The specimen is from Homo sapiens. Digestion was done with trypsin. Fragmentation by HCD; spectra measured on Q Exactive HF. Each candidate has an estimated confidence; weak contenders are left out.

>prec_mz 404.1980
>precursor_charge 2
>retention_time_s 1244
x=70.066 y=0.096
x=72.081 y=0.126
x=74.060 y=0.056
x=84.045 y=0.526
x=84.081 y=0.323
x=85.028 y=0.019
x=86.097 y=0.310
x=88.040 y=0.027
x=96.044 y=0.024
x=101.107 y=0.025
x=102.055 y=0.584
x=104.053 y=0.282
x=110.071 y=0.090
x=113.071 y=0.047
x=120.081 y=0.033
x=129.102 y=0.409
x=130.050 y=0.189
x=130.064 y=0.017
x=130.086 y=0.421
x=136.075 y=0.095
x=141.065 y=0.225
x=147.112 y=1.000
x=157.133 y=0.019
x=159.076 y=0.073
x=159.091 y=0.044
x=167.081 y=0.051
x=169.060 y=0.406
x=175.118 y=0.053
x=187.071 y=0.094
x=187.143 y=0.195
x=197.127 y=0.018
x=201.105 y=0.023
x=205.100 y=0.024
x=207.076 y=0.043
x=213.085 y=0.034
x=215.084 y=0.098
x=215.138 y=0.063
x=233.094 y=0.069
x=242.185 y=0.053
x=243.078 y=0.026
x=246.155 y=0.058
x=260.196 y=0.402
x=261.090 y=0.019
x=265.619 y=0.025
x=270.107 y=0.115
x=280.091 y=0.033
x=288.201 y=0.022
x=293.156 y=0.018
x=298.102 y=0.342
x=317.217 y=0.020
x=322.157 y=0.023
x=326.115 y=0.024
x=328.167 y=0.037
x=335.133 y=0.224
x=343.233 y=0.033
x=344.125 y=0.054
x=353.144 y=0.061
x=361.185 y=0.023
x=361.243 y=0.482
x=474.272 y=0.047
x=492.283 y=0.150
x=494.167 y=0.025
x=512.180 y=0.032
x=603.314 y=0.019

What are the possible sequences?
EGEMTLK [99%]

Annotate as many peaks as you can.
imm T = 74.060, imm E-H2O = 84.045, imm K-NH3 = 84.081, imm L/I = 86.097, imm K = 101.107, a(1) = 102.055, imm M = 104.053, y(1)-H2O = 129.102, y(1)-NH3 = 130.086, y(1) = 147.112, a(2) = 159.076, b(2)-H2O = 169.060, b(2) = 187.071, int. TL-CO = 187.143, int. TL-H2O = 197.127, int. MT-CO = 205.100, int. MT-H2O = 215.084, int. TL = 215.138, int. MT = 233.094, y(2)-H2O = 242.185, int. EM-H2O = 243.078, y(2) = 260.196, int. EM = 261.090, b(3)-H2O = 298.102, y(3)-H2O = 343.233, y(3) = 361.243, y(4)-H2O = 474.272, y(4) = 492.283, y(5)-H2O = 603.314

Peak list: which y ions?
y1, y2, y3 and y4.

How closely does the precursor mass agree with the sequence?
Using the theoretical m/z of 404.1995, one obtains an error of -3.7 ppm.

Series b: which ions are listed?
b2.

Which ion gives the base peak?
m/z 147.112 represents y(1), namely the last residue (K), charge 1+.